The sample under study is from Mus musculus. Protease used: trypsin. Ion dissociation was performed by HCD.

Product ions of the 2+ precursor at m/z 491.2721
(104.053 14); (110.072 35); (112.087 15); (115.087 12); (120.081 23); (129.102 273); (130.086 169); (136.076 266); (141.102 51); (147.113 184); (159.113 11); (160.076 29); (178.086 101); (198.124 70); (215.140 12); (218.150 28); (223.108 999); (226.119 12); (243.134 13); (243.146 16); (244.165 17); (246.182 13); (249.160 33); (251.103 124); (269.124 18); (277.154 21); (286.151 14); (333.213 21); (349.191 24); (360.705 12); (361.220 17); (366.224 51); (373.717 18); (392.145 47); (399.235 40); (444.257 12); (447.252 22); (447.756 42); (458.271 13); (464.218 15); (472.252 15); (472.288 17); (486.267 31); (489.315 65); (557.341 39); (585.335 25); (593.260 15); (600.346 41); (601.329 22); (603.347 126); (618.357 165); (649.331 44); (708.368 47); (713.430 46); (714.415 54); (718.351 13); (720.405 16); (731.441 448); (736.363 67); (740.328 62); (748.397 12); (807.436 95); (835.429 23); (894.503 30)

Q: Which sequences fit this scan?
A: SYLERSVK
Estimated probability: 99%

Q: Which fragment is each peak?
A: imm(R-NH3) = 112.09, y1-H2O = 129.10, y1-NH3 = 130.09, imm(Y) = 136.08, y1 = 147.11, internal LE-CO = 215.14, a2 = 223.11, internal LE = 243.13, y2 = 246.18, internal YL-CO = 249.16, b2 = 251.10, internal YL = 277.15, internal ER = 286.15, y3 = 333.21, y6^2+ = 366.22, internal LER = 399.24, y7^2+ = 447.76, internal ERSV = 472.25, y4-NH3 = 472.29, internal LERS = 486.27, y4 = 489.32, y5-H2O = 600.35, y5-NH3 = 601.33, y5 = 618.36, b5 = 649.33, a6 = 708.37, y6-H2O = 713.43, y6-NH3 = 714.42, b6-H2O = 718.35, y6 = 731.44, b6 = 736.36, a7 = 807.44, b7 = 835.43, y7 = 894.50

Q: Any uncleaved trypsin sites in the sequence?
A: 1, after R5.